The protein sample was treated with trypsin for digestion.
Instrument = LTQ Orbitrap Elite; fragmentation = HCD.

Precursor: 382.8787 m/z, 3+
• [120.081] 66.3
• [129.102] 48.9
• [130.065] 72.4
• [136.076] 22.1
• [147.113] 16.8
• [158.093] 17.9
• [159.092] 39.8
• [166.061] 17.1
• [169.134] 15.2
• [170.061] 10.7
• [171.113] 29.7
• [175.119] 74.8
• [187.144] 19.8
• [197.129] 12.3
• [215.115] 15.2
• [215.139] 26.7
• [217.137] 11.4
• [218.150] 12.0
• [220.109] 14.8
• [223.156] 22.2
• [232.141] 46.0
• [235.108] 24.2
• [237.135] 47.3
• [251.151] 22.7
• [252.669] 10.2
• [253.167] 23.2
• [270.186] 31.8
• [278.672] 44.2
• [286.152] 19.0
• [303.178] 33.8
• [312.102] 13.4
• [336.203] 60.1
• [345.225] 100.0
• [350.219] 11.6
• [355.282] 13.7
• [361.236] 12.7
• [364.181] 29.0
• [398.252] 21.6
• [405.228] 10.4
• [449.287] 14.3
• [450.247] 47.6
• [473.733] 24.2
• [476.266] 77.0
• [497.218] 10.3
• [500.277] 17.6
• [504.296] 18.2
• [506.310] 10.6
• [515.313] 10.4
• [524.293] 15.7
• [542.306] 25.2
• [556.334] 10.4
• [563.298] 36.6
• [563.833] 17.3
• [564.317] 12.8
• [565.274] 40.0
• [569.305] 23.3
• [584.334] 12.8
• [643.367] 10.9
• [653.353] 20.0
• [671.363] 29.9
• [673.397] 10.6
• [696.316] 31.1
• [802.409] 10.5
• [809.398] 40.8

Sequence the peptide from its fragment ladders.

The precursor's neutral mass is 1145.614 Da, given m/z 382.8787 and charge 3+.

With water plus a proton (19.018) as the starting point, the y ladder from the C-terminus reads:
y1 175.119: +156.101 = R
y2 232.141: +57.022 = G
y3 345.225: +113.084 = L/I
y4 476.266: +131.041 = M
y5 563.298: +87.032 = S
MH+ exceeds the last y ion by 583.32, corresponding to an open gap

Starting from a proton (1.007), the b series reads from the N-terminus:
b 398.252: +397.245 = an open gap
b 584.334: +186.082 = W
b 671.363: +87.029 = S
b 802.409: +131.046 = M
End of the b ladder to MH+ - H2O: 326.20 = an open gap

What the steps support is [gap 397.245]WSMLGR; they leave the rest open. L stands for leucine or isoleucine, which have the same mass.

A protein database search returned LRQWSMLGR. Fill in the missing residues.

397.245: LRQ, 397.244 by calculation
Total: 1145.613 Da calculated, 1145.614 Da from the precursor.

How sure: 99%
Fragment matches:
y3: 345.225
y4: 476.266
y1: 175.119
y2: 232.141
Imm-W: 159.092
y5: 563.298
b5: 671.363
b2-NH3: 253.167
b3: 398.252
b5-H2O: 653.353
y1-NH3: 158.093
y2-NH3: 215.115
b4: 584.334
a5: 643.367
b6: 802.409
a4: 556.334
Probable second peptide in the scan: VVHIMDFQR, 3+, precursor 382.20. Ions: y2 303.178, b3 336.203, b4 449.287, y3 450.247, y4 565.274, y5 696.316, y6 809.398